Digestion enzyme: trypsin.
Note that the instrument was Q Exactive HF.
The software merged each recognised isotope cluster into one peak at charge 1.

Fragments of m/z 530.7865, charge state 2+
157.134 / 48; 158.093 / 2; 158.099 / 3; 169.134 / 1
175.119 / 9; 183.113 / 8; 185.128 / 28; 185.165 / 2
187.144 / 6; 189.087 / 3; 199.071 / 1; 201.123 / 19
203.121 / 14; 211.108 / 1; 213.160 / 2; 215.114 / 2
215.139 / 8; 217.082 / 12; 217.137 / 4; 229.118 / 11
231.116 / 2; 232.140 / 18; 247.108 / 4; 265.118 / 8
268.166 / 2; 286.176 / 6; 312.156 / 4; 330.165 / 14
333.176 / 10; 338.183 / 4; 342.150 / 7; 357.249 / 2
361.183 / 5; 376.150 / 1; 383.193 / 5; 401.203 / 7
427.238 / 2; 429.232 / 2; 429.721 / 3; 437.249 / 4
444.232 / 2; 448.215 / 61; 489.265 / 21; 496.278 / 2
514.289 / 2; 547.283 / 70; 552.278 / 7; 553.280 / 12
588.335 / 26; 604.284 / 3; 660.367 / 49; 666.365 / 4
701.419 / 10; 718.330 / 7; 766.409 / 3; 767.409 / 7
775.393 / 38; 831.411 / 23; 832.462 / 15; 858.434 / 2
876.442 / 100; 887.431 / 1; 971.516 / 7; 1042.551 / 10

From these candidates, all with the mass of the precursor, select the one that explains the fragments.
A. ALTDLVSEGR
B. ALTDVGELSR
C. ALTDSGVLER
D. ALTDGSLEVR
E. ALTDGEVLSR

ALTDLVSEGR, listed as A. The matched b and y ions number 12 for A, 7 for B, 7 for C, 7 for D and 7 for E.

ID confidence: near certain
Peak annotations:
m/z 175.119: y1 +R
m/z 232.140: y2 +G
m/z 361.183: y3 +E
m/z 448.215: y4 +S
m/z 547.283: y5 +V
m/z 660.367: y6 +L
m/z 775.393: y7 +D
m/z 876.442: y8 +T
m/z 185.128: b2 +AL
m/z 286.176: b3 +T
m/z 401.203: b4 +D
m/z 514.289: b5 +L
m/z 158.093: y1-NH3
m/z 215.114: y2-NH3
m/z 858.434: y8-H2O
m/z 429.721: y8-H2O^2
m/z 971.516: y9-H2O
m/z 268.166: b3-H2O
m/z 383.193: b4-H2O
m/z 496.278: b5-H2O
m/z 157.134: a2
m/z 185.165: LV-CO internal
m/z 187.144: LT-CO internal
m/z 189.087: TD-CO internal
m/z 199.071: TD-H2O internal
m/z 201.123: DL-CO internal
m/z 213.160: LV internal
m/z 215.139: LT internal
m/z 217.082: TD internal
m/z 229.118: DL internal
m/z 312.156: LTD-H2O internal
m/z 330.165: LTD internal
m/z 429.232: TDLV internal